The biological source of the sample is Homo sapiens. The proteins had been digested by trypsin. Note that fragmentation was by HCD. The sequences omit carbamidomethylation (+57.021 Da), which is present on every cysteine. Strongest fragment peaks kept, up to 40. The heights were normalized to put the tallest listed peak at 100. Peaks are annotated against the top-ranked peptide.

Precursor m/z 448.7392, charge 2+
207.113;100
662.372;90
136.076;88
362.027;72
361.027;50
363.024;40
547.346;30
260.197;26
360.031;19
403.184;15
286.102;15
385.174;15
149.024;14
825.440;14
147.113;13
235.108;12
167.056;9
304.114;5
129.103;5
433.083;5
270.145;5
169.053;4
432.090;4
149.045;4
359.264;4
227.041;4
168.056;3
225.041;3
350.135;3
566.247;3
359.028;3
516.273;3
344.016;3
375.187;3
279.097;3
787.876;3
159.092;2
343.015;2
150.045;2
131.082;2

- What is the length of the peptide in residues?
  A total of 8 residues.

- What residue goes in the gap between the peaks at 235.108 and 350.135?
  Between the peaks lies a gap of 115.027, matching aspartate (D), for which the residue mass is 115.027.

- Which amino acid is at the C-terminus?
  K = lysine.

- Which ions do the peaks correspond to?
  207.113 = a2 | 662.372 = y6 | 136.076 = imm(Y) | 547.346 = y5 | 260.197 = y2 | 403.184 = int(DSTV) | 286.102 = int(DST-H2O) | 825.440 = y7 | 147.113 = y1 | 235.108 = b2 | 304.114 = int(DST) | 129.103 = y1-H2O | 359.264 = y3 | 350.135 = b3 | 279.097 = int(YD)

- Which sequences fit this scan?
  AYDSTVLK
Posterior probability: 99%

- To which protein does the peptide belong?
  Sperm-associated microtubule inner protein 4 (SPMIP4, Q8N865), residues 189 to 196.